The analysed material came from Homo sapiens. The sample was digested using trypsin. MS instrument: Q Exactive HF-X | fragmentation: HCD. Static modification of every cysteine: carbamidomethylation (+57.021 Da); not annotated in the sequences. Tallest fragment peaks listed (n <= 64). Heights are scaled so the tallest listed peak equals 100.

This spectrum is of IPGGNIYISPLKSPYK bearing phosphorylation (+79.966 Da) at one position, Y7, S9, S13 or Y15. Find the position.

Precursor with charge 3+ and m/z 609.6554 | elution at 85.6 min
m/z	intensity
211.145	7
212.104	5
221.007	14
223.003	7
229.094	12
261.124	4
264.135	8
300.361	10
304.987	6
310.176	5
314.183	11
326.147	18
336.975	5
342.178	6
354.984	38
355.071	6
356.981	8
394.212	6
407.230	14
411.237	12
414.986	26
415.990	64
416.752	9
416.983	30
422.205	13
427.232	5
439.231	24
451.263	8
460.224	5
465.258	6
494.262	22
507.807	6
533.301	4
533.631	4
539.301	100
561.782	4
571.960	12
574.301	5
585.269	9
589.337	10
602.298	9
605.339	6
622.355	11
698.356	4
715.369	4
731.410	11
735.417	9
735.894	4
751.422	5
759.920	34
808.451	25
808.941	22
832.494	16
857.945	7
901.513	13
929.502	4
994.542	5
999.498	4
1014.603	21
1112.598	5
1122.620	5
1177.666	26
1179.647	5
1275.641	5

Looking at b7 at 715.369 and y8 at 999.498, the match is with S9, not with Y7. When tested against y4 at 494.262, y5 at 622.355 and y7 at 832.494, the placement at S9 holds and the placement at S13 does not. The signal assigned to y3 at 407.230, y4 at 494.262 and y7 at 832.494 is compatible with S9 and not with Y15. The site turns out to be S9: IPGGNIYIS(+79.97)PLKSPYK.

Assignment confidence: confident, 99%
Assigned peaks:
b2	211.145
int. PGG	212.104
int. GGN	229.094
y2	310.176
int. PGGN	326.147
int. GGNI	342.178
y3	407.230
a5	411.237
y7(2+)	416.752
b5-NH3	422.205
b5	439.231
y8-H3PO4(2+)	451.263
y4	494.262
y9-H3PO4(2+)	507.807
y15(3+)	571.960
y10-H3PO4(2+)	589.337
int. PGGNIY	602.298
y5-NH3	605.339
y5	622.355
b7-NH3	698.356
b7	715.369
y13-H3PO4(2+)	731.410
y14-H3PO4(2+)	759.920
y15-H3PO4(2+)	808.451
y7	832.494
y8-H3PO4	901.513
b10-H3PO4	994.542
y8	999.498
y9-H3PO4	1014.603
y10-H3PO4	1177.666
y10	1275.641